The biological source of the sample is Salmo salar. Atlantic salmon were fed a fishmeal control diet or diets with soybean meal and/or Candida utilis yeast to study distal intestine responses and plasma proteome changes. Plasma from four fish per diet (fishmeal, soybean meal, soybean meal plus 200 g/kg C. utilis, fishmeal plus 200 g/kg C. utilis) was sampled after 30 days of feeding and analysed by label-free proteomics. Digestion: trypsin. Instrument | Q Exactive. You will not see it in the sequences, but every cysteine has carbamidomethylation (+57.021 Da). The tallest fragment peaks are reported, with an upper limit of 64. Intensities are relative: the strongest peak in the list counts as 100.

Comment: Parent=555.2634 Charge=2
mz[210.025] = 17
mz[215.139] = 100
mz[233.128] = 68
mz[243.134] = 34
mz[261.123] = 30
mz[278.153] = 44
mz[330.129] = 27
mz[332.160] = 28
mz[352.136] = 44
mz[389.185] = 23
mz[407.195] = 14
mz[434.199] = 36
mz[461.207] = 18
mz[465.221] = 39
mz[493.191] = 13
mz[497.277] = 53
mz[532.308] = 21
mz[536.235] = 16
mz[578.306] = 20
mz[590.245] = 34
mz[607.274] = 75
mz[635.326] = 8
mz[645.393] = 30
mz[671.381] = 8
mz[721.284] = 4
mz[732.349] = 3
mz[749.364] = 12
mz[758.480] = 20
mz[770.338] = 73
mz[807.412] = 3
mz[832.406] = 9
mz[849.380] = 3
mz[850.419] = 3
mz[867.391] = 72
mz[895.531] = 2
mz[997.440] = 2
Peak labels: 278.15: y2, 407.20: y3, 536.24: y4, 607.27: y5, 770.34: y6, 867.39: y7, 434.20: y7^2, 243.13: b2, 261.12: y2-NH3, 389.19: y3-H2O, 590.25: y5-NH3, 849.38: y7-H2O, 215.14: a2, 330.13: int AEE, 332.16: int PYA, 493.19: int YAEE, 721.28: int PYAEEM
Best match: LEPYAEEMK
Confidence: very strong
PTMs: none
Molecular formula: C49H76N10O17S
Calculated mass: 1108.5111 Da
Error: +1.1 ppm
Matched intensity: 62%
Backbone bonds with an ion: 6 of 8
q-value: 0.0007
Order not fixed by the main ion series: L1-E2, M8-K9